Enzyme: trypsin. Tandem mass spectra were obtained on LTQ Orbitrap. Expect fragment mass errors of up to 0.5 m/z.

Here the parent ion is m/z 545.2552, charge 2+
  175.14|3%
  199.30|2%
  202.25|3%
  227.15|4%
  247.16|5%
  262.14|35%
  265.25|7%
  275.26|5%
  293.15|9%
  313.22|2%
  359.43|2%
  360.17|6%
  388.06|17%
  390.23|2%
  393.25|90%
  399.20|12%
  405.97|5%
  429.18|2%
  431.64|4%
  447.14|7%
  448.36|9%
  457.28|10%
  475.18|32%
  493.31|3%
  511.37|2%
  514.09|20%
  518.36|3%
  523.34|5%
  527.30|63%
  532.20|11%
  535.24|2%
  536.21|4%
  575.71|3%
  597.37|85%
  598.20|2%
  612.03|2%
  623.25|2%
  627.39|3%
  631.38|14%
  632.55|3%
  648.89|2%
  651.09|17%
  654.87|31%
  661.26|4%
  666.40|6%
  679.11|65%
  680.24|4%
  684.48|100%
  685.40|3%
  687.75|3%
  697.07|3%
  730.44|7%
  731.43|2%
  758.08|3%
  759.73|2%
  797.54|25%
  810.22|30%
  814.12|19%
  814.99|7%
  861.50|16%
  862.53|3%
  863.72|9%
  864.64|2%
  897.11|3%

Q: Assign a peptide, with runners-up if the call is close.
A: EYLSGFMSR 99%

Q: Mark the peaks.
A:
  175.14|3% y1
  199.30|2% unknown
  202.25|3% unknown
  227.15|4% unknown
  247.16|5% unknown
  262.14|35% y2
  265.25|7% a2
  275.26|5% b2-H2O
  293.15|9% b2
  313.22|2% unknown
  359.43|2% unknown
  360.17|6% unknown
  388.06|17% unknown
  390.23|2% unknown
  393.25|90% y3
  399.20|12% y7²⁺
  405.97|5% unknown
  429.18|2% unknown
  431.64|4% unknown
  447.14|7% unknown
  448.36|9% unknown
  457.28|10% unknown
  475.18|32% unknown
  493.31|3% b4
  511.37|2% unknown
  514.09|20% unknown
  518.36|3% unknown
  523.34|5% y4-NH3
  527.30|63% unknown
  532.20|11% b5-H2O
  535.24|2% unknown
  536.21|4% unknown
  575.71|3% unknown
  597.37|85% y5
  598.20|2% y5 13C
  612.03|2% unknown
  623.25|2% unknown
  627.39|3% unknown
  631.38|14% unknown
  632.55|3% unknown
  648.89|2% unknown
  651.09|17% unknown
  654.87|31% unknown
  661.26|4% unknown
  666.40|6% y6-H2O
  679.11|65% unknown
  680.24|4% unknown
  684.48|100% y6
  685.40|3% y6 13C
  687.75|3% unknown
  697.07|3% unknown
  730.44|7% unknown
  731.43|2% unknown
  758.08|3% unknown
  759.73|2% unknown
  797.54|25% y7
  810.22|30% unknown
  814.12|19% unknown
  814.99|7% unknown
  861.50|16% unknown
  862.53|3% unknown
  863.72|9% unknown
  864.64|2% unknown
  897.11|3% unknown

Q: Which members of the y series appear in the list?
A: y1, y2, y3, y5, y6 and y7.

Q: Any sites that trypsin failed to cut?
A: The peptide contains none.

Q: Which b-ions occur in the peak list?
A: b2 and b4.